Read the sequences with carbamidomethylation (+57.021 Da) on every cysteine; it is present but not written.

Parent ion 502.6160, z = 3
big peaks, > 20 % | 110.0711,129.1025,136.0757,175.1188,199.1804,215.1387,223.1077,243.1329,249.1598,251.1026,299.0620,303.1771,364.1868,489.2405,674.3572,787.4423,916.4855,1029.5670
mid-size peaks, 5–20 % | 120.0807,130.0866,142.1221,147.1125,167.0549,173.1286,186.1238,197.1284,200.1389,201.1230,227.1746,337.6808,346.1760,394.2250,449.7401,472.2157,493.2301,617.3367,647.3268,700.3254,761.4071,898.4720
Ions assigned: imm. Y at 136.0757, internal-LS-CO at 173.1286, y1 at 175.1188, internal-GK at 186.1238, a2 at 199.1804, internal-LS at 201.1230, internal-IE-CO at 215.1387, internal-SY-CO at 223.1077, b2 at 227.1746, internal-IE at 243.1329, internal-SY at 251.1026, y3 at 303.1771, y7++ at 337.6808, internal-LSY-H2O at 346.1760, internal-LSY at 364.1868, y8++ at 394.2250, y9-H2O++ at 449.7401, y5-NH3 at 472.2157, y5 at 489.2405, internal-SYIE at 493.2301, y6 at 617.3367, y7 at 674.3572, y8 at 787.4423, y9-H2O at 898.4720, y9 at 916.4855, y10 at 1029.5670
ID: ILSYIEIGKGEGAR
Assignment confidence: very strong
Alternatives: nothing close
Modifications: none
Mass error: +0.8 ppm
Explained intensity: 79%
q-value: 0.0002
Precursor neutral mass: 1504.826 Da
Order not shown by the fragments: S3-Y4, G10-E11, G12-A13

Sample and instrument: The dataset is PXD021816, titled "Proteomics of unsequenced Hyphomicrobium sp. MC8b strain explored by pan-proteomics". This sample is of Hyphomicrobium sp. MC8b origin. The sample: strain: MC8b; material: cells; medium: mineral minimal medium; time: exponential phase; genome: PRJEB40967. The peptides result from digestion with trypsin. The data come from Q Exactive HF.